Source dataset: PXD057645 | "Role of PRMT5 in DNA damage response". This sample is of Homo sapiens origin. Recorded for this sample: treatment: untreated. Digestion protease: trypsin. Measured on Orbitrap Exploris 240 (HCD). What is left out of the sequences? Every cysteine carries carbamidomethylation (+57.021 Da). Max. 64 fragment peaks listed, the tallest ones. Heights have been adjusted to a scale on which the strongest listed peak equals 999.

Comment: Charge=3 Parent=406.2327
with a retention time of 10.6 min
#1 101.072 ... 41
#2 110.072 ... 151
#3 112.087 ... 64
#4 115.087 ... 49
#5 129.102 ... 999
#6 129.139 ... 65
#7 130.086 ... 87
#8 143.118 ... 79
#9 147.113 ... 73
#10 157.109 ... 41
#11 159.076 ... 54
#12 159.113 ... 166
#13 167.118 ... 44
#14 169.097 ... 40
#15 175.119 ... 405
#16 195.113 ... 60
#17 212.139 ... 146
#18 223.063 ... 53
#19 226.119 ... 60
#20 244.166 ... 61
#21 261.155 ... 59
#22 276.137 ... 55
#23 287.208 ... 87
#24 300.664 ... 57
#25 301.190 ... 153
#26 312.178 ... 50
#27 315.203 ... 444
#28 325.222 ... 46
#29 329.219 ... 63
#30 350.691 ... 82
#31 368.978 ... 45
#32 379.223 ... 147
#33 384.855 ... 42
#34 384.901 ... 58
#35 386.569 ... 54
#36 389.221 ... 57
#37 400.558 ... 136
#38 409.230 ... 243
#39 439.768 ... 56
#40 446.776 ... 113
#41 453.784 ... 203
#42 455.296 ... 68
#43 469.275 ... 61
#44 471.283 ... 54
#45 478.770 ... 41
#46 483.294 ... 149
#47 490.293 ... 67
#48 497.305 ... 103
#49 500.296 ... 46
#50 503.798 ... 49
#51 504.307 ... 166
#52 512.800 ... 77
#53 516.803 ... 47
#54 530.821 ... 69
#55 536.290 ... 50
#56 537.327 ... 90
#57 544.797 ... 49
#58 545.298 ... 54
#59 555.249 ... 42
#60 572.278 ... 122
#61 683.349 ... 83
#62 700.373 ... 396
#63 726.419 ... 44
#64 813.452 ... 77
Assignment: KM[+15.9949]KLPGRENK - 99%
Formula: C51H93N17O15S
Theoretical neutral mass: 1215.6758 Da
Precursor mass error: +0.4 ppm
Intensity explained: 37%
Organism: Homo sapiens
Labelled peaks: 112.087 R-17 immonium | 129.102 y1-18 | 130.086 y1-17 | 147.113 y1 | 212.139 b2-64 | 261.155 y2 | 276.137 b2 | 350.691 y6(2+) | 384.901 precursor-64(3+) | 400.558 precursor-17(3+) | 471.283 y8(2+) | 478.770 b8(2+) | 512.800 y9-64(2+) | 544.797 y9(2+) | 545.298 y9(2+) iso1 | 683.349 y6-17 | 700.373 y6 | 813.452 y7